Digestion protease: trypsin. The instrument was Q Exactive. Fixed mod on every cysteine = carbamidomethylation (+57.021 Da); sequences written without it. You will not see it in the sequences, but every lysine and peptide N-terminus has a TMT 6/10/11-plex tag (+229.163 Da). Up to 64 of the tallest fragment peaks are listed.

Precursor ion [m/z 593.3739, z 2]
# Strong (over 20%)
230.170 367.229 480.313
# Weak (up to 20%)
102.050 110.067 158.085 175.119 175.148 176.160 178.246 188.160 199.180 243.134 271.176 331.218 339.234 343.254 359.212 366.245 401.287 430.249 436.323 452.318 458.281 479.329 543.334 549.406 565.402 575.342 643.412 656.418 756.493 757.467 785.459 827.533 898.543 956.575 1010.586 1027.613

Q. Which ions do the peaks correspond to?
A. 175.12 y1 | 230.17 cleaved tag | 271.18 y2-NH3 | 331.22 a1 | 359.21 b1 | 401.29 y3 | 430.25 b2 | 543.33 b3 | 643.41 y5 | 656.42 b4 | 756.49 y6 | 757.47 a5 | 785.46 b5 | 827.53 y7 | 898.54 b6

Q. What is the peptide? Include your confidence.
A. EALLELLR (prob. 0.99)

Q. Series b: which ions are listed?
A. b1, b2, b3, b4, b5 and b6.

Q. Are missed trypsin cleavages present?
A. The peptide contains none.

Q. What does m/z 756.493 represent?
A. The ion at m/z 756.493 is y6, corresponding to the last 6 residues (LLELLR), charge 1+.